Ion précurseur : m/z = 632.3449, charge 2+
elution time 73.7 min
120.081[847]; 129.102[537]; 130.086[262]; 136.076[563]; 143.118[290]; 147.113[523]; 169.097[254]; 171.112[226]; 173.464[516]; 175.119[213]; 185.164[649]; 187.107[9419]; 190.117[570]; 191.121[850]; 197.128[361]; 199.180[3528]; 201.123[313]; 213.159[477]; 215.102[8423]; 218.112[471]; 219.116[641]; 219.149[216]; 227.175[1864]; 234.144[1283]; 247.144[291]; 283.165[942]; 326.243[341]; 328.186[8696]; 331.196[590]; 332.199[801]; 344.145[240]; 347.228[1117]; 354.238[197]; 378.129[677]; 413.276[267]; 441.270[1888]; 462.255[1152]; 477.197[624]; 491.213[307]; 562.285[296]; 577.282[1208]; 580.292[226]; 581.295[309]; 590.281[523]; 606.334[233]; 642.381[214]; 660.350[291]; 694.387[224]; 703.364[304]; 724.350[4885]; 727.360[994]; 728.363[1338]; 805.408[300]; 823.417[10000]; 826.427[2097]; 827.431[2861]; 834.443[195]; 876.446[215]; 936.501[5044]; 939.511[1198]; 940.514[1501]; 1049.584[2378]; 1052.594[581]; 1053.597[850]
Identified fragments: [(147.11, "y1 +K"), (234.14, "y2 +S"), (347.23, "y3 +L"), (462.26, "y4 +D"), (577.28, "y5 +D"), (724.35, "y6 +F"), (823.42, "y7 +V"), (936.50, "y8 +I"), (1049.58, "y9 +L"), (215.10, "b2 +DV"), (328.19, "b3 +L"), (441.27, "b4 +I"), (129.10, "y1-H2O"), (130.09, "y1-NH3"), (805.41, "y7-H2O"), (187.11, "a2"), (413.28, "a4"), (185.16, "internal VL-CO"), (199.18, "internal LI-CO"), (201.12, "internal LS"), (213.16, "internal VL"), (219.15, "internal VF-CO"), (227.18, "internal LI"), (247.14, "internal VF"), (326.24, "internal VLI"), (344.15, "internal DDL"), (378.13, "internal FDD"), (477.20, "internal VFDD"), (491.21, "internal FDDL"), (120.08, "imm F")]
Rank 1: DVLIVFDDLSK (0.99)
Modifications: none; Molecular formula: C58H94N12O19; Calculated mass: 1262.6758 Da; Error: -0.5 ppm; Explained intensity: 76%; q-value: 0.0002; Order not shown by the fragments: D1-V2

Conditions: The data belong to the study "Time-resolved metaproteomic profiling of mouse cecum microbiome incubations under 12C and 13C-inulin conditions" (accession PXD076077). Proteins were subjected to digestion with trypsin. Fragment spectra were generated by HCD and measured on Orbitrap Fusion.